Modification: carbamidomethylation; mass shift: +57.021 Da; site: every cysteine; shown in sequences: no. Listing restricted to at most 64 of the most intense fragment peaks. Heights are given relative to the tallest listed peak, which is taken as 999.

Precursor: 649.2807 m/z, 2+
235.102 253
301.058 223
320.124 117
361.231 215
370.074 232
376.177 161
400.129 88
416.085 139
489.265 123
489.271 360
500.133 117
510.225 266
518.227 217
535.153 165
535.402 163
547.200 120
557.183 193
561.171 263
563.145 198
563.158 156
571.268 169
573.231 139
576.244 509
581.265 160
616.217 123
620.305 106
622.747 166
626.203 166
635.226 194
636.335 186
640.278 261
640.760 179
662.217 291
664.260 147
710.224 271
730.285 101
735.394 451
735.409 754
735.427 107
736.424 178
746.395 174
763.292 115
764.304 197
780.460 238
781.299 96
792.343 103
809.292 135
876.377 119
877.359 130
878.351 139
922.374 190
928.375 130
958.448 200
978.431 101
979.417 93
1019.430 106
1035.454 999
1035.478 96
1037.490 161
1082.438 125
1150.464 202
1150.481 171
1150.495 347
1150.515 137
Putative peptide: FDGY[Phospho]VFLDNK (0.99)
Chemical formula: C58H81N12O20P
Monoisotopic mass: 1296.5428 Da
Error: +3.1 ppm
Share of listed intensity explained: 33%
Cleavages seen: 7 of 9
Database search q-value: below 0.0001
Organism: Homo sapiens
Ions assigned: 489.265 [y4], 636.335 [y5 +F], 735.409 [y6 +V], 978.431 [y7 +Y[Phospho]], 1035.454 [y8 +G], 518.227 [y8++], 1150.481 [y9 +D], 320.124 [b3 +FDG], 563.158 [b4 +Y[Phospho]], 662.217 [b5 +V], 809.292 [b6 +F], 922.374 [b7 +L], 781.299 [a6], 640.278 [parent-H2O++], 640.760 [parent-NH3++], 400.129 [int GY[Phospho]V], 416.085 [int DGY[Phospho]]

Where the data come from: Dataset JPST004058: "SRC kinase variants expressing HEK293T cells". This one is from Homo sapiens. Recorded for this sample: strain: HEK293T; material: cell lysate; extract: TiO2 phosphopeptide enrichment. The protease here was trypsin.